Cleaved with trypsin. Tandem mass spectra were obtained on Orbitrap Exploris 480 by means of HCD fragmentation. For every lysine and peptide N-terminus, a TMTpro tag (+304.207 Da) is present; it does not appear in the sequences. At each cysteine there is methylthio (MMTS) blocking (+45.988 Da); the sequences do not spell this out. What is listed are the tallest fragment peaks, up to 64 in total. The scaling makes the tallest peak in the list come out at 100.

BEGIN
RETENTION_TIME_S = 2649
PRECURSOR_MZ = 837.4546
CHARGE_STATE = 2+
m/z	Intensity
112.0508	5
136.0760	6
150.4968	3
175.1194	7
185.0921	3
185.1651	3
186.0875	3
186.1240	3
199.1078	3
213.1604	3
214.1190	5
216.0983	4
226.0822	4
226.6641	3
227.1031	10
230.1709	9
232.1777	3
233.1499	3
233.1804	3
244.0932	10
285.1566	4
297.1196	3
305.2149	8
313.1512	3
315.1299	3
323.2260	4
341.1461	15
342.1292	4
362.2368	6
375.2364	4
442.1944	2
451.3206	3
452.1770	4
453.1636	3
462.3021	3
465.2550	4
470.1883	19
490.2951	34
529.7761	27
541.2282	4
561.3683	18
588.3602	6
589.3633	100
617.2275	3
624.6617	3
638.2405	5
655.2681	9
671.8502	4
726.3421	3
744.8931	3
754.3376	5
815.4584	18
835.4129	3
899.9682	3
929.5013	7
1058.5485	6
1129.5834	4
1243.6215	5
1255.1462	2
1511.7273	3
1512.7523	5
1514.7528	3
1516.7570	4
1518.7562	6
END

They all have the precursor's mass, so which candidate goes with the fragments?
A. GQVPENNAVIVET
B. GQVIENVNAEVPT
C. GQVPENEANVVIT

C, that is, GQVPENEANVVIT.

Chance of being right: 0.99
Annotated peaks: 233.1499 [y2]; 362.2368 [b1]; 490.2951 [b2]; 589.3633 [b3]; 815.4584 [b5]; 929.5013 [b6]; 1058.5485 [b7]; 1129.5834 [b8]; 1243.6215 [b9]; 462.3021 [a2]; 561.3683 [a3]; 185.1651 [VI-CO internal]; 186.0875 [AN internal]; 186.1240 [NV-CO internal]; 199.1078 [PE-CO internal]; 213.1604 [VI internal]; 214.1190 [NV internal]; 216.0983 [EN-CO internal]; 226.0822 [EN-H2O internal]; 227.1031 [PE internal]; 244.0932 [EN internal]; 285.1566 [ANV internal]; 297.1196 [NEA-H2O internal]; 315.1299 [NEA internal]; 341.1461 [PEN internal]; 470.1883 [PENE internal]; 541.2282 [PENEA internal]; 655.2681 [PENEAN internal]; 305.2149 [intact tag]